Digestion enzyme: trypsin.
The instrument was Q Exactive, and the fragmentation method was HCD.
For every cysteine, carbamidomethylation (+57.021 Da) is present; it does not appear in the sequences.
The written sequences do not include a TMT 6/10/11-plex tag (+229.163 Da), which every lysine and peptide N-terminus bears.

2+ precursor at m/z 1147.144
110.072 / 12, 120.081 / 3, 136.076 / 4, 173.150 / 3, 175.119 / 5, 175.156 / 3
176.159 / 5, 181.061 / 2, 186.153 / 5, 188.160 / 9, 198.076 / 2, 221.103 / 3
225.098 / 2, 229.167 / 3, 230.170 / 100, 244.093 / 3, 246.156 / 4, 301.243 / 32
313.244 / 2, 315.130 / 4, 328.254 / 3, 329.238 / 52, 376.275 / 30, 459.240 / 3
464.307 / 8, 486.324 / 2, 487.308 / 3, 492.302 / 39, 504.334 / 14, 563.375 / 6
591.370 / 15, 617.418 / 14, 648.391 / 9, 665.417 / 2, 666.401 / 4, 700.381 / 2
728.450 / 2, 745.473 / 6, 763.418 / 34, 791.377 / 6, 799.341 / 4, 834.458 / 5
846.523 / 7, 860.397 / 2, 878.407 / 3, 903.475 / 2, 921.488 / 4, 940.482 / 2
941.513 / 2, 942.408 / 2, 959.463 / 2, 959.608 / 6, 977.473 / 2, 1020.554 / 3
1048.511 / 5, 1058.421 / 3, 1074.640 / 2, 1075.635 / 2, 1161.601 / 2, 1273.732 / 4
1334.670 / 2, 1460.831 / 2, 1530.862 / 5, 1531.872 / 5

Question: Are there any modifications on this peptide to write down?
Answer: Yes. On the peptide: deamidation on N5.

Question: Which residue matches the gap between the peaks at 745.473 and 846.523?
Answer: Peak-to-peak difference 101.050; matches threonine (T), residue mass 101.048.

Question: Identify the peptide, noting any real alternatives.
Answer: VYVGN[+0.9840]ASVAQDITQLQK
Match confidence: confident
Also possible: none in contention

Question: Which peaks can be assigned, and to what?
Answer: 136.076 [Imm-Y], 230.170 [intact tag], 244.093 [int. QD], 301.243 [a1], 315.130 [int. AQD], 329.238 [b1], 376.275 [y1], 464.307 [a2], 486.324 [y2-H2O], 487.308 [y2-NH3], 492.302 [b2], 504.334 [y2], 563.375 [a3], 591.370 [b3], 617.418 [y3], 648.391 [b4], 728.450 [y4-NH3], 745.473 [y4], 763.418 [b5], 834.458 [b6], 846.523 [y5], 903.475 [b7-H2O], 921.488 [b7], 959.608 [y6], 1020.554 [b8], 1074.640 [y7], 1075.635 [y7 iso1], 1273.732 [y9], 1334.670 [b11], 1530.862 [y12], 1531.872 [y12 iso1]

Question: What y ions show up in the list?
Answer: y1, y2, y3, y4, y5, y6, y7, y9 and y12.

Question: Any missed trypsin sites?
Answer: None present.